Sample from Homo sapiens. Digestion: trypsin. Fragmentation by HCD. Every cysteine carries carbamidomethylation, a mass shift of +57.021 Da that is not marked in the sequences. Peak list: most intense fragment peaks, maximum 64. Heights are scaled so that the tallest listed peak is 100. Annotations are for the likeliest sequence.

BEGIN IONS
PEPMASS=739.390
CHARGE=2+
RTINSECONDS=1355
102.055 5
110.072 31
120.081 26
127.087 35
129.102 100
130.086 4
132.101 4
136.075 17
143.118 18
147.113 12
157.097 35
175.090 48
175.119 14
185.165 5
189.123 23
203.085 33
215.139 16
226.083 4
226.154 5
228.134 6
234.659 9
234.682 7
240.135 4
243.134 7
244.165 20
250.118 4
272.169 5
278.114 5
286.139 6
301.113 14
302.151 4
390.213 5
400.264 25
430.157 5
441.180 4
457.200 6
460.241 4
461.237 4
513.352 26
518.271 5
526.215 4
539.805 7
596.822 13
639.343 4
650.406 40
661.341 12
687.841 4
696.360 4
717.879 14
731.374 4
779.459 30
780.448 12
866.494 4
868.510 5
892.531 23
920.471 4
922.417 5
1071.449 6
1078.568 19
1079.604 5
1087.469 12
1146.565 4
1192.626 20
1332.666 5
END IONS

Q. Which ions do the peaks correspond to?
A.
147.11  y1 +K
244.17  y2 +P
400.26  y3 +R
513.35  y4 +I
650.41  y5 +H
779.46  y6 +E
892.53  y7 +L
539.81  y9²⁺ +GE
1192.63  y10 +N
596.82  y10²⁺
661.34  y11²⁺ +E
157.10  b1 +[+43.0058]-L
286.14  b2 +E
457.20  b4 +NG
130.09  y1-NH3
226.15  y2-H2O
129.10  a1
215.14  internal EL-CO
243.13  internal EL
301.11  internal ENG
430.16  internal ENGE
102.06  Imm-E
110.07  Imm-H

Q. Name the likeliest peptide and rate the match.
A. [+43.0058]-LENGELEHIRPK, probability 99%